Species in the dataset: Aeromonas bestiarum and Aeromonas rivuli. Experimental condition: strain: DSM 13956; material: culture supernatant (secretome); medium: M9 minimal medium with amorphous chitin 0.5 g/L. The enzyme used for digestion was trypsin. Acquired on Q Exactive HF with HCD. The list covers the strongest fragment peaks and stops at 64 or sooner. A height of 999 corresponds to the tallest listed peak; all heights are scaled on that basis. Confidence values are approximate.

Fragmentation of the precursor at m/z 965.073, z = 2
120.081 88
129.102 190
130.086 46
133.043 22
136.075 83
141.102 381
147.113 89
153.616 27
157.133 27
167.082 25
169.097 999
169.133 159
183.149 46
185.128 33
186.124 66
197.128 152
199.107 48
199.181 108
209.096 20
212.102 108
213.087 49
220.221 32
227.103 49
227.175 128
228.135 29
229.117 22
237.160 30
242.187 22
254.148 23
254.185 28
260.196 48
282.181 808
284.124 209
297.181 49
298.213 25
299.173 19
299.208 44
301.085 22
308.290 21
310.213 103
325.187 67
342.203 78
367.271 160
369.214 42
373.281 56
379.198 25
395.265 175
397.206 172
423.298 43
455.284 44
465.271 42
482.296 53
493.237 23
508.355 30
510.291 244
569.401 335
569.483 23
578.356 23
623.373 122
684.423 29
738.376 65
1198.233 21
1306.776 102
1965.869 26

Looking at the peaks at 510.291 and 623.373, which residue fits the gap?
The spacing comes out at 113.082. That corresponds to leucine or isoleucine (L/I), residue mass 113.084.

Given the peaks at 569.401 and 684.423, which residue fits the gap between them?
The distance between the peaks is 115.022, which fits the residue mass of aspartate (D), 115.027.

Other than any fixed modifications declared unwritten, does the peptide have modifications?
No, there is none to report.

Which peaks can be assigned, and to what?
y1-H2O 129.102; y1-NH3 130.086; y1 147.113; b2 229.117; y2-H2O 242.187; y2 260.196; a4 369.214; y3 373.281; b4-H2O 379.198; b4 397.206; a5 482.296; b5 510.291; y5 569.401; b6 623.373; y6 684.423; y12 1306.776

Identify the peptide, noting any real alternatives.
LDPALLPNLANLDPVLLK, high

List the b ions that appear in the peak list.
b2, b4, b5 and b6.

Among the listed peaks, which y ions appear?
y1, y2, y3, y5, y6 and y12.

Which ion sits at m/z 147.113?
The annotation at m/z 147.113 is y1, which stands for the last residue (K), charge 1+.